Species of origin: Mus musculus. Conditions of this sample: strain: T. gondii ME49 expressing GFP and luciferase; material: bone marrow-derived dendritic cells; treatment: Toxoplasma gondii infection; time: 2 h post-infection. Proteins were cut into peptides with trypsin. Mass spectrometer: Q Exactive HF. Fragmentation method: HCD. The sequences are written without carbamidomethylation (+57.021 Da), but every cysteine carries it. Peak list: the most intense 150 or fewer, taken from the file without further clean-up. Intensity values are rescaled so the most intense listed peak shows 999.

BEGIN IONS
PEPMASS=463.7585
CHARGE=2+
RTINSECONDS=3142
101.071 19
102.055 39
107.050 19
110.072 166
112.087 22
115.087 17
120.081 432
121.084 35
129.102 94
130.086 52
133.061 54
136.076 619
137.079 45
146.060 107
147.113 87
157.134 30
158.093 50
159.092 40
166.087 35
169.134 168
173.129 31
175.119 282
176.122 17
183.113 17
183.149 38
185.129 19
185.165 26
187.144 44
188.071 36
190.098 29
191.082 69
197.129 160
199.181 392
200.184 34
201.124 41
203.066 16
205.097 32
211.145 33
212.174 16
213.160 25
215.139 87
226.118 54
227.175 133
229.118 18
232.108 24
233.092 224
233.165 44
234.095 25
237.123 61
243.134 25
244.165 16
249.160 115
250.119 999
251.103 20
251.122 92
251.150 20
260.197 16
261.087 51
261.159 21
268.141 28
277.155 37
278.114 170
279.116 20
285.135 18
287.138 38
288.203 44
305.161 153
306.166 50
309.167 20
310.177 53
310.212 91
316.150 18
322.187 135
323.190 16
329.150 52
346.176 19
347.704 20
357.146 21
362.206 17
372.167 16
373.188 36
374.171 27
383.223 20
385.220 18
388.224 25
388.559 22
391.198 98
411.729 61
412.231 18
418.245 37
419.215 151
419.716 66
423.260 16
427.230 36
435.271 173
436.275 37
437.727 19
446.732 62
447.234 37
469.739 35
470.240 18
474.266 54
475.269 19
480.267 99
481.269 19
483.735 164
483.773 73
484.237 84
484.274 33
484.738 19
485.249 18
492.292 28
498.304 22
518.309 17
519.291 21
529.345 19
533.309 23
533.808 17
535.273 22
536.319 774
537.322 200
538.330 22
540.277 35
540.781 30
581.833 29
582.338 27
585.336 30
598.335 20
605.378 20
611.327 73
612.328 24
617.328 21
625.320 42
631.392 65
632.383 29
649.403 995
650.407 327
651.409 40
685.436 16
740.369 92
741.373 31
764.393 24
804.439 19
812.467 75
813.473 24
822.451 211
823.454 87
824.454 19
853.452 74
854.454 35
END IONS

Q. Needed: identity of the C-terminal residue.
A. Arginine, R.

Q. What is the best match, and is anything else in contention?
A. NYLTIFR
Estimated probability: 99%
Next best: -

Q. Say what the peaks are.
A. 175.12 -> y1+ | 322.19 -> y2+ | 435.27 -> y3+ | 536.32 -> y4+ | 649.40 -> y5+ | 812.47 -> y6+ | 278.11 -> b2+ | 391.20 -> b3+ | 158.09 -> y1-NH3+ | 305.16 -> y2-NH3+ | 418.25 -> y3-NH3+ | 518.31 -> y4-H2O+ | 519.29 -> y4-NH3+ | 631.39 -> y5-H2O+ | 261.09 -> b2-NH3+ | 373.19 -> b3-H2O+ | 374.17 -> b3-NH3+ | 250.12 -> a2+ | 187.14 -> int(LT-CO) | 197.13 -> int(LT-H2O) | 215.14 -> int(LT) | 233.17 -> int(IF-CO) | 249.16 -> int(YL-CO) | 261.16 -> int(IF) | 277.16 -> int(YL) | 362.21 -> int(TIF) | 112.09 -> imm. R-NH3 | 120.08 -> imm. F | 136.08 -> imm. Y | 121.08 -> imm. F isotope | 137.08 -> imm. Y isotope | 176.12 -> y1+ isotope | 251.12 -> a2+ isotope | 279.12 -> b2+ isotope | 306.17 -> y2-NH3+ isotope | 323.19 -> y2+ isotope | 436.28 -> y3+ isotope | 537.32 -> y4+ isotope | 538.33 -> y4+ 2nd isotope | 650.41 -> y5+ isotope | 651.41 -> y5+ 2nd isotope | 813.47 -> y6+ isotope

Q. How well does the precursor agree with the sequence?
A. The calculated m/z equals 463.7584; accordingly, the error equals +0.3 ppm.

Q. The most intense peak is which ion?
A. The peak at m/z 250.119 comes from a2+, that is, the first 2 residues (NY), charge 1+, minus CO.